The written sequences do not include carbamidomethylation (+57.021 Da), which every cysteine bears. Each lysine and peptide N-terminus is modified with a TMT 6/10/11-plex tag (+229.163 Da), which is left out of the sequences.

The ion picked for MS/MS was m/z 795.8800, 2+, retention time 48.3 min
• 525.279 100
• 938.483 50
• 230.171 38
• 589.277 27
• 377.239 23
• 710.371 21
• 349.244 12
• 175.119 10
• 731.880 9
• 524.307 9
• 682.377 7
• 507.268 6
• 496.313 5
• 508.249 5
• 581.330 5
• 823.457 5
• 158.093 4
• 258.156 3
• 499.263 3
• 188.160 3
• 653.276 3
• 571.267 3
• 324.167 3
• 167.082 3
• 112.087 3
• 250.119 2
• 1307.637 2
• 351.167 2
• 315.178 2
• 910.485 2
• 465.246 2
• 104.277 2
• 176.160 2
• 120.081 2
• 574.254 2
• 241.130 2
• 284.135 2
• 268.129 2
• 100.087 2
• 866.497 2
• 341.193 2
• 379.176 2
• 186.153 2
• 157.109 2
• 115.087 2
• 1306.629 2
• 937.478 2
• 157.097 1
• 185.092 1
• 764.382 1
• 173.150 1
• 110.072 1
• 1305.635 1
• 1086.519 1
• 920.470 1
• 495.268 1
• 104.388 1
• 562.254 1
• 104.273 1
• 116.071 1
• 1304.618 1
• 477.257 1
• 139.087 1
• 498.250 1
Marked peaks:
175.119	y(1)
653.276	y(5)
377.239	b(1)
524.307	b(2)
581.330	b(3)
710.371	b(4)
823.457	b(5)
938.483	b(6)
157.109	y(1)-18
158.093	y(1)-17
258.156	y(2)-64
589.277	y(5)-64
920.470	b(6)-18
349.244	a(1)
496.313	a(2)
682.377	a(4)
910.485	a(6)
112.087	imm R-17
120.081	imm F
230.171	cleaved tag
Possible sequences:
1) FFGEIDPSM[Oxidation]M[Oxidation]R | confident
Modified residues: oxidation on M9 and oxidation on M10
Calculated mass: 1589.7421 Da
Explained intensity: 55%
Bonds covered: 7 of 10
Species: Mus musculus
Residues whose order the peaks leave open: P7-M10

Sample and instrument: Species: Mus musculus. Sample details: strain: C57BL/6 background; material: tibialis anterior muscle; health: mixed: healthy and Duchenne muscular dystrophy models; time: 80 weeks of age; multiplexed genotypes: wild type, mdx, mdx52 (3 mice each); fraction: IEF fraction 31. The proteins had been digested by trypsin. The peptide ions were fragmented by HCD; the mass spectrometer was Q Exactive.